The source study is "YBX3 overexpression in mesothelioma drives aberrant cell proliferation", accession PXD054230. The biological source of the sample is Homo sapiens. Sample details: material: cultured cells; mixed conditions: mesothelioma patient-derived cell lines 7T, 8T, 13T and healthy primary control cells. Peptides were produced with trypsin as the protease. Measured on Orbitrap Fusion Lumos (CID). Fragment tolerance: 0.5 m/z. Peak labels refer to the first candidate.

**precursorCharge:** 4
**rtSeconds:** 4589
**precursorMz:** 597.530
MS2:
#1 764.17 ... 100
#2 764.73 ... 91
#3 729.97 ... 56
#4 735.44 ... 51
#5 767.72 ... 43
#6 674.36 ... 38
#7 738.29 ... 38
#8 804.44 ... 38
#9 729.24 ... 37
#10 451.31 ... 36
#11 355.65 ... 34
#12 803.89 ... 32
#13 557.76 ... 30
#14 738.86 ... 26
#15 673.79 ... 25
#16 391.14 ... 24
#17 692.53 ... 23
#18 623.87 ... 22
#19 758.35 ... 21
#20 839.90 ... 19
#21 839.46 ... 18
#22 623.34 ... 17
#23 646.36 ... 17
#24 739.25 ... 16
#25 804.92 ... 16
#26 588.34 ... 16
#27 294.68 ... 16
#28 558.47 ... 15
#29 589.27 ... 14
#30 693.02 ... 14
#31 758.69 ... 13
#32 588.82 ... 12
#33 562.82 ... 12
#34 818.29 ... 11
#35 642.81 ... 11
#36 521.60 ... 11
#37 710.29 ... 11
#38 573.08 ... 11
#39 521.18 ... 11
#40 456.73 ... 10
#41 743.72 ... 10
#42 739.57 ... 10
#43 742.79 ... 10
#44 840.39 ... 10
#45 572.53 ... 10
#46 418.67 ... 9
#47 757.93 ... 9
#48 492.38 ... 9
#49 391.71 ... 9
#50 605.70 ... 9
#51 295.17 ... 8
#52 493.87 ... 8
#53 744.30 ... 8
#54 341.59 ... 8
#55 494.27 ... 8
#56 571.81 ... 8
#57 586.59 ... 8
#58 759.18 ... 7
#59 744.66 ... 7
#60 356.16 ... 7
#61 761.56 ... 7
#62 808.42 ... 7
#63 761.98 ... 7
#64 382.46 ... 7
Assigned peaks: {"b3-18 or y2^2": 295.17, "b6^2": 355.65, "b7^2": 391.14, "y1": 451.31, "b8^2": 456.73, "b9^2": 521.18, "b10^2": 571.81, "y2": 588.34, "y8^2": 673.79, "b6": 710.29, "y3": 735.44, "y9^2": 738.29, "y10^2": 803.89, "y11^2": 839.46}
Best candidate: PSQMEHAMETMMFTFHK[+304.2071] - 99%
Modified residues: a TMTpro tag on K17; Molecular formula: C98[13C]7H160N24[15N]2O29S4; Calculated mass: 2386.0903 Da; Share of listed intensity explained: 26%; Backbone bonds with an ion: 8 of 16; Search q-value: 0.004; Taxon: Homo sapiens; Precursor neutral mass: 2386.091 Da